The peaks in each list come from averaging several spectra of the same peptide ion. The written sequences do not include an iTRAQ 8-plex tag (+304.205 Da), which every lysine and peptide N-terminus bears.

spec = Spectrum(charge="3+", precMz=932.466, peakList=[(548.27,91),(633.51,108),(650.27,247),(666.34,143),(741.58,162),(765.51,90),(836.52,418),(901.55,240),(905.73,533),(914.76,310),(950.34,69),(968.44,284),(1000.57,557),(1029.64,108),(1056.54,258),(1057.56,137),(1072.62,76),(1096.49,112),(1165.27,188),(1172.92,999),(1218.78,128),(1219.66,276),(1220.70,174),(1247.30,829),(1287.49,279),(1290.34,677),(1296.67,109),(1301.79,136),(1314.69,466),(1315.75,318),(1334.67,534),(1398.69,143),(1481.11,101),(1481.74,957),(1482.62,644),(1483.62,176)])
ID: GDYFLVGYDFPSYMDAQAK
Reliability: 90%
PTMs: only the fixed ones; Cleavages seen: 7 of 18; From protein: Alpha-glucan phosphorylase 2, cytosolic (PHS2, Q9SD76); Position in protein: 776-794
Peak labels: {"741.58": "b10 2+", "836.52": "y5", "914.76": "b13 2+", "950.34": "y6-NH3", "1056.54": "b7", "1057.56": "b7 isotope", "1172.92": "b18 2+", "1219.66": "b8", "1220.70": "b8 isotope", "1296.67": "y9-H2O", "1314.69": "y9", "1315.75": "y9 isotope", "1334.67": "b9", "1481.74": "b10", "1482.62": "b10 isotope"}

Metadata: The sample was obtained from Arabidopsis thaliana. Dissociation method: CID. MS2 resolution: low (0.5 m/z tolerance).